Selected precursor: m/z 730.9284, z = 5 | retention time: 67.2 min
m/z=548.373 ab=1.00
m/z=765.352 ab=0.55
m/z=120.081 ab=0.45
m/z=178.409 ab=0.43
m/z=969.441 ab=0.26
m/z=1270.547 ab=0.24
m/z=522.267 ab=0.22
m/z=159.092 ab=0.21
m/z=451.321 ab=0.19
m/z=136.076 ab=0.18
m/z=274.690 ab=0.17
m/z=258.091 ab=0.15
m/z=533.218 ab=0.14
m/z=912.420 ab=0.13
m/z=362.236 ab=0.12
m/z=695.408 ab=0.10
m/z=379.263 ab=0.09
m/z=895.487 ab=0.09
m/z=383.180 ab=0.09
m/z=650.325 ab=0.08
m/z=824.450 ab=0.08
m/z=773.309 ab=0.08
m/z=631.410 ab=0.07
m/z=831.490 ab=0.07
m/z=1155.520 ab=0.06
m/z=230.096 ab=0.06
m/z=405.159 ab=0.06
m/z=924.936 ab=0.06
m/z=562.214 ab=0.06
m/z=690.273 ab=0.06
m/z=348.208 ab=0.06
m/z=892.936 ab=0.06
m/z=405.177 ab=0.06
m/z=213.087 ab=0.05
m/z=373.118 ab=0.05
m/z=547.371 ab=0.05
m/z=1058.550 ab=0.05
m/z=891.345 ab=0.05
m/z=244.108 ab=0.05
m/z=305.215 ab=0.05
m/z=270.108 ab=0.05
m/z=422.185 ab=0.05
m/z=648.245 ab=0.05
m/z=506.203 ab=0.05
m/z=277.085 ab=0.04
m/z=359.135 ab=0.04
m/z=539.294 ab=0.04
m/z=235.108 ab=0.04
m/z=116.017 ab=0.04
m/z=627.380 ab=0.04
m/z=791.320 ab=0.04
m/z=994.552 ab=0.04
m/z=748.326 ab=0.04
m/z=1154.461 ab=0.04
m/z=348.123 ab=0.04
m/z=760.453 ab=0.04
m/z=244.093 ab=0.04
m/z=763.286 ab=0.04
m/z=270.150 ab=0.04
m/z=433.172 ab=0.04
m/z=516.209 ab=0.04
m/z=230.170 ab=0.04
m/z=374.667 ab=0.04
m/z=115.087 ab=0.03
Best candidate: [+304.2071]-GC[+57.0215]QDFGWDPC[+57.0215]FQPDGYEQTYAEM[+15.9949]PK[+304.2071]
Probability: 99%
PTMs: a TMTpro tag on the N-terminus, carbamidomethylation on C2, carbamidomethylation on C10, oxidation on M23 and a TMTpro tag on K25
Formula: C149[13C]14H230N34[15N]4O51S3
Mass error: -0.8 ppm
Cleavages seen: 15 of 24
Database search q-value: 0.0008
Protein: Inosine triphosphate pyrophosphatase (ITPA, Q9BY32)
Protein's organism: Homo sapiens
Measured neutral mass: 3649.606 Da
Residues the ladder does not order: P9-Q12, P13-T19
Assignments:
120.081 → immonium F
136.076 → immonium Y
159.092 → immonium W
213.087 → int DP
230.096 → int PC[+57.0215]-28
235.108 → int YA
244.093 → int QD
244.108 → int GW
258.091 → int PC[+57.0215]
270.108 → int PDG
274.690 → y2(2+)
277.085 → int EM[+15.9949]
305.215 → tag ion
348.123 → int AEM[+15.9949]
348.208 → y3(2+)
359.135 → int GWD
362.236 → b1
373.118 → int DPC[+57.0215]
405.159 → int PC[+57.0215]F
433.172 → int PDGY
451.321 → y1
506.203 → int DFGW
522.267 → b2
533.218 → int PC[+57.0215]FQ
548.373 → y2
562.214 → int PDGYE
631.410 → y3-64
650.325 → b3
690.273 → int PDGYEQ
695.408 → y3
748.326 → b4-17
760.453 → y4-64
765.352 → b4
824.450 → y4
831.490 → y5-64
892.936 → y13-64(2+)
895.487 → y5
912.420 → b5
924.936 → y13(2+)
969.441 → b6
994.552 → y6-64
1058.550 → y6
1155.520 → b7
1270.547 → b8

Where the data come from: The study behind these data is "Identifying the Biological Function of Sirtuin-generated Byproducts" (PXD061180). Source species: Homo sapiens. Recorded for this sample: strain: HCT116; material: cell lysate; extract: soluble fraction after 48-58 °C heat gradient; multiplexed treatments: water control, O-acetyl-ADP-ribose, ADP-ribose, nicotinamide, NAD, AMP (1 mM each). Proteolysis was carried out with trypsin. Instrument: Orbitrap Fusion Lumos (fragmentation by HCD).